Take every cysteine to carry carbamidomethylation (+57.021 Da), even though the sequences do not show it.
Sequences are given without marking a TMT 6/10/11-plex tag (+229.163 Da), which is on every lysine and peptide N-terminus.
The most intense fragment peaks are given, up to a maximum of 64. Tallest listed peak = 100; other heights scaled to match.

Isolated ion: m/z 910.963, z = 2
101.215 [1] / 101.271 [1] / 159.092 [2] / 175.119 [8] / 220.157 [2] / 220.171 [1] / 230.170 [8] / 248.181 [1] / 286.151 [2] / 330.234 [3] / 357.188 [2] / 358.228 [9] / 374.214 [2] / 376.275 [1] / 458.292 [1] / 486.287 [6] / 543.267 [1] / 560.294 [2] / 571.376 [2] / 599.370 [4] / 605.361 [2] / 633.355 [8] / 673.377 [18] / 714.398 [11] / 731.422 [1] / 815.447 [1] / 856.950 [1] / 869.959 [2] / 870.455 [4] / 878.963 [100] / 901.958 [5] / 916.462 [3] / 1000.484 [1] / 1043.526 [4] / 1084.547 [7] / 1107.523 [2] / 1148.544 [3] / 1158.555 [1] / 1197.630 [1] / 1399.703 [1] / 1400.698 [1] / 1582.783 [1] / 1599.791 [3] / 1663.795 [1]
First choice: QQLDTM[+15.9949]ADLWAQR (0.99)
Matched intensity: 86% | Observed mass: 1819.911 Da
What each peak is: {"y1 +R": 175.119, "y3 +AQ": 374.214, "y4 +W": 560.294, "y5 +L": 673.377, "y9": 1107.523, "b1 +Q": 358.228, "b2 +Q": 486.287, "b3 +L": 599.370, "b4 +D": 714.398, "b5 +T": 815.447, "b8 +M[+15.9949]AD": 1148.544, "y2-NH3": 286.151, "y3-NH3": 357.188, "y4-NH3": 543.267, "y9-CH4SO": 1043.526, "y10-CH4SO": 1158.555, "y12-CH4SO": 1399.703, "b8-CH4SO": 1084.547, "b9-CH4SO": 1197.630, "a1": 330.234, "a2": 458.292, "a3": 571.376, "precursor-CH4SO++": 878.963, "precursor-H2O++": 901.958, "immonium W": 159.092, "whole tag": 230.170, "y12-CH4SO iso1": 1400.698}

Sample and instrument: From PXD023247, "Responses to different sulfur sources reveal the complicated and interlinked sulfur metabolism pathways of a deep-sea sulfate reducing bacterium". Sample origin: Oceanidesulfovibrio marinus. The sample: run type: fraction series; strain: CS1; material: cells. enzyme=trypsin. Note that the data were acquired on Q Exactive Plus with HCD fragmentation.